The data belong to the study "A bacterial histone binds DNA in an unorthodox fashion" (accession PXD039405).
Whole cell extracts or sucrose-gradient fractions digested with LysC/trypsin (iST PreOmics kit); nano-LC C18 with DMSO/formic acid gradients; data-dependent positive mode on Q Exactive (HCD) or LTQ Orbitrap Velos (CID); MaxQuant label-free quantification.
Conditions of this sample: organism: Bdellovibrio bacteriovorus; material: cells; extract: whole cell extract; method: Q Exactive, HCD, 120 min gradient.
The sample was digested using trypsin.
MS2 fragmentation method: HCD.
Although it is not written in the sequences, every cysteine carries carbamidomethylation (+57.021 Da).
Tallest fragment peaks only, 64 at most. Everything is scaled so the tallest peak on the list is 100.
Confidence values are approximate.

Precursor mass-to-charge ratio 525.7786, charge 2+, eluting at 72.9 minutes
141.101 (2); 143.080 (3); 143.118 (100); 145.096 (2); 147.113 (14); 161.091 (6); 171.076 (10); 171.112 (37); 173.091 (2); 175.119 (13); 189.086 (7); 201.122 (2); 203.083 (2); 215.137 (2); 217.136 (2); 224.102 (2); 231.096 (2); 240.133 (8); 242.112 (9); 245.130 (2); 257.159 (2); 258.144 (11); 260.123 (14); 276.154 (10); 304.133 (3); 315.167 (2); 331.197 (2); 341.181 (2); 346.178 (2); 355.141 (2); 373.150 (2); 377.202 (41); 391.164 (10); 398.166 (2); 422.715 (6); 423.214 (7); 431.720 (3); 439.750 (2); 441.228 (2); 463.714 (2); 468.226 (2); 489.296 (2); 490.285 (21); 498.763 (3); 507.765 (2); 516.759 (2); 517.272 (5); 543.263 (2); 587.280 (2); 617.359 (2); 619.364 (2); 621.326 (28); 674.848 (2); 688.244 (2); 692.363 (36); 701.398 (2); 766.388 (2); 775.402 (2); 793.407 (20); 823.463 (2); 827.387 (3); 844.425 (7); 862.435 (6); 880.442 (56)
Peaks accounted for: y1 = 147.113, y2 = 276.154, y3 = 377.202, y4 = 490.285, y5 = 621.326, y6 = 692.363, y7 = 793.407, y8 = 880.442, b2 = 171.112, b3 = 258.144, b8 = 775.402, y8-18 = 862.435, y8-18(2+) = 431.720, b3-18 = 240.133, b4-18 = 341.181, b6-18 = 543.263, a2 = 143.118, int. TA-28 = 145.096, int. ST-28 = 161.091, int. ST-18 = 171.076, int. TA = 173.091, int. ST = 189.086, int. LS = 201.122, int. AM = 203.083, int. IT = 215.137, int. MI-28 = 217.136, int. TE = 231.096, int. STA-18 = 242.112, int. MI = 245.130, int. STA = 260.123, int. TAM = 304.133, int. MIT = 346.178, int. STAM = 391.164
Peptide: GLSTAMITEK
Reliability: very strong, 99%
Calculated mass: 1049.5427 Da
Intensity explained: 84%
From protein: Alkyl hydroperoxide reductase subunit F (B9G79_06680, A0A1Z3N739)
Order not shown by the fragments: G1-L2